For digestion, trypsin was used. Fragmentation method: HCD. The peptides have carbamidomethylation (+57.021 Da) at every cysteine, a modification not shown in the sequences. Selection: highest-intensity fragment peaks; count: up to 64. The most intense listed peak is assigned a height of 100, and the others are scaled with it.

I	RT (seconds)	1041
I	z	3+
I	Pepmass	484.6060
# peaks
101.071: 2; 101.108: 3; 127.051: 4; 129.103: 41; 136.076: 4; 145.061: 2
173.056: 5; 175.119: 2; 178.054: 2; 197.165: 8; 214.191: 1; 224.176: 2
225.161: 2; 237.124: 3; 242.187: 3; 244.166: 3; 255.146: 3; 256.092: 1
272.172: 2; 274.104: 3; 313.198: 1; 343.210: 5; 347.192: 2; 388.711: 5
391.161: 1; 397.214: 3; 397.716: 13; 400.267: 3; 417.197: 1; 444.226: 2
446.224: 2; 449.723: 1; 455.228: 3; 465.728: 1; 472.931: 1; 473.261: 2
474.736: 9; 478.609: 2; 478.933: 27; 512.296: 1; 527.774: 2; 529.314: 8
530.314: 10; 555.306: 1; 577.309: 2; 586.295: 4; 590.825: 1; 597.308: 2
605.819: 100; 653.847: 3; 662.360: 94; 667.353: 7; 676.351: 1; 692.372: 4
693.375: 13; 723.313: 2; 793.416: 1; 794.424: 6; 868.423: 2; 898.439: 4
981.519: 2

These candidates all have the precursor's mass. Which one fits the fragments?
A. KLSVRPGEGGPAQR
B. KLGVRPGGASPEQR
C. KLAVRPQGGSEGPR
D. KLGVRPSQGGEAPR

D fits best. Counting the matched b and y ions gives 5 for A, 8 for B, 6 for C and 13 for D.

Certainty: almost certain
Labelled peaks: 101.071 -> immonium Q | 101.108 -> a1 | 175.119 -> y1 | 214.191 -> a2 | 224.176 -> b2-H2O | 225.161 -> b2-NH3 | 242.187 -> b2 | 255.146 -> y2-NH3 | 272.172 -> y2 | 313.198 -> GVR internal | 343.210 -> y3 | 449.723 -> y9++ | 455.228 -> y4-NH3 | 478.609 -> parent-H2O+++ | 478.933 -> parent-NH3+++ | 527.774 -> y10++ | 555.306 -> b11++ | 577.309 -> y11++ | 586.295 -> y6 | 590.825 -> b12++ | 597.308 -> y12-NH3++ | 605.819 -> y12++ | 653.847 -> y13-NH3++ | 662.360 -> y13++ | 898.439 -> y9